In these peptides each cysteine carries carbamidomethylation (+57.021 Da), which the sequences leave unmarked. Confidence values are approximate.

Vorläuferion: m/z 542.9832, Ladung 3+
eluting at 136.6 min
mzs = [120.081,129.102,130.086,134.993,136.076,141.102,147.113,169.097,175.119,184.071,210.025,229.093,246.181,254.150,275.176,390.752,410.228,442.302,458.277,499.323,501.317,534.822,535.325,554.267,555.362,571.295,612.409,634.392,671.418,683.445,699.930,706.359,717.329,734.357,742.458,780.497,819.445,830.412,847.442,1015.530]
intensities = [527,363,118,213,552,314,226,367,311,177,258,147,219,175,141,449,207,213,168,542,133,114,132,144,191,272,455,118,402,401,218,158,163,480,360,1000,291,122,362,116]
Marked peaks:
y1 +K	147.113
y2 +V	246.181
y4 +PV	442.302
y5 +G	499.323
y6 +I	612.409
y7 +A	683.445
y8 +P	780.497
y8^2	390.752
y13^2	699.930
b2 +NN	229.093
b5 +SVR	571.295
b6 +Y	734.357
b7 +L	847.442
b9 +PA	1015.530
y1-H2O	129.102
y1-NH3	130.086
b5-NH3	554.267
b6-NH3	717.329
b7-NH3	830.412
a6	706.359
a7	819.445
int PA-CO	141.102
int PA	169.097
int GPV	254.150
int PAIGPV	535.325
Imm-Y	136.076
Best hit: NNSVRYLPAIGPVVK (prob. 99%)
Modified residues: none
Calculated mass: 1625.9253 Da
Precursor error: +1.5 ppm
Neutral mass: 1625.928 Da
Residues whose order the peaks leave open: S3-R5, P12-V13

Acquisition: Protein cleavage by trypsin. Spectra from Q Exactive.